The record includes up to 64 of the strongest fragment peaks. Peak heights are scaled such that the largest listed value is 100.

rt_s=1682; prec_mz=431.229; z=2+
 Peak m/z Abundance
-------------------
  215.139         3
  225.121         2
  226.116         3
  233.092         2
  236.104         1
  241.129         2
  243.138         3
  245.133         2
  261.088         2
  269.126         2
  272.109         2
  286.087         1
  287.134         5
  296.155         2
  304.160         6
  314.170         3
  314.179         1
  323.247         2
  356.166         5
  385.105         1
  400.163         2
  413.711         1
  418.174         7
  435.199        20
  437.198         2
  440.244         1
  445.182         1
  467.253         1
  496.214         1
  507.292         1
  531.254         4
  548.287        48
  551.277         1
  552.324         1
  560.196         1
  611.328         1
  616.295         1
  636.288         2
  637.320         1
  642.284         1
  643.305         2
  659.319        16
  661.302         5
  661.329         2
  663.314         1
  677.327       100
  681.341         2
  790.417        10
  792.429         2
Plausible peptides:
1. ALELMER, very high
Monoisotopic mass: 860.4426 Da | Explained intensity: 78% | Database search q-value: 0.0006 | Protein match: diguanylate cyclase (dgcB, A0A0H3CAN8) | Residues: 20-26 | Species: Caulobacter vibrioides | Observed mass: 860.443 Da | Residues whose order the peaks leave open: E6-R7
Peaks accounted for:
- y5, 677.33
- y4, 548.29
- y3, 435.20
- y5-H2O, 659.32
- y6, 790.42
- y3-NH3, 418.17
- y2, 304.16
- y2-NH3, 287.13
- y4-NH3, 531.25
- b3, 314.17
- internal ME, 261.09
- internal LM, 245.13
- b3-H2O, 296.16

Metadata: Derived from Caulobacter vibrioides NA1000. The sample: strain: NA1000; medium: PYE. Proteins were digested with trypsin. The spectra were recorded on timsTOF Pro.